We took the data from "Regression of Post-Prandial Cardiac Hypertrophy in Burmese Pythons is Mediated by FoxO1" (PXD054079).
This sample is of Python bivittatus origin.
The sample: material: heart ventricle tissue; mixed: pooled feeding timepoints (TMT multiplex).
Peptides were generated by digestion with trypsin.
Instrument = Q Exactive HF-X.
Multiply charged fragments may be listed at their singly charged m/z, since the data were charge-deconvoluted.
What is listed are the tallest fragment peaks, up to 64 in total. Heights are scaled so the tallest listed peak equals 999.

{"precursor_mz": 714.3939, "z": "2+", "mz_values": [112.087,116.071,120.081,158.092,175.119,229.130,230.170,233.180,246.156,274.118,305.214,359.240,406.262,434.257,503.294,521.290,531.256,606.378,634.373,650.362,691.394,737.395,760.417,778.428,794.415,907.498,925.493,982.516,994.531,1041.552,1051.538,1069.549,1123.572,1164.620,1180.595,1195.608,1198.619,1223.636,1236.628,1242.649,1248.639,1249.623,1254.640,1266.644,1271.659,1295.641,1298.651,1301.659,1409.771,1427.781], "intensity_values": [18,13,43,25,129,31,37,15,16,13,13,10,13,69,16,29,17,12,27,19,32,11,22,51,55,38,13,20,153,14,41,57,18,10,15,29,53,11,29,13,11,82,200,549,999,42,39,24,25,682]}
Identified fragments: 175.119: y_1; 246.156: y_2; 359.240: y_3; 503.294: y_5; 650.362: y_6; 737.395: y_7; 794.415: y_8; 907.498: y_9; 994.531: y_10; 434.257: b_1; 521.290: b_2; 634.373: b_3; 691.394: b_4; 778.428: b_5; 925.493: b_6; 982.516: b_7; 1069.549: b_8; 158.092: y_1-NH3; 229.130: y_2-NH3; 760.417: b_5-H2O; 1051.538: b_8-H2O; 1164.620: b_9-H2O; 406.262: a_1; 606.378: a_3; 1041.552: a_8; 1427.781: parent; 112.087: imm R-NH3; 120.081: imm F; 305.214: cleaved tag
Rank 1: (tmtpro)-ESLGSFGSIAR, confident, 99%
Formula: C56[13C]7H103N15[15N]2O20
Calculated monoisotopic mass: 1426.7741 Da
Precursor mass error: -0.6 ppm
Source protein: Filamin-C (FLNC, A0A9F5IMK9)
Protein positions: 2232-2242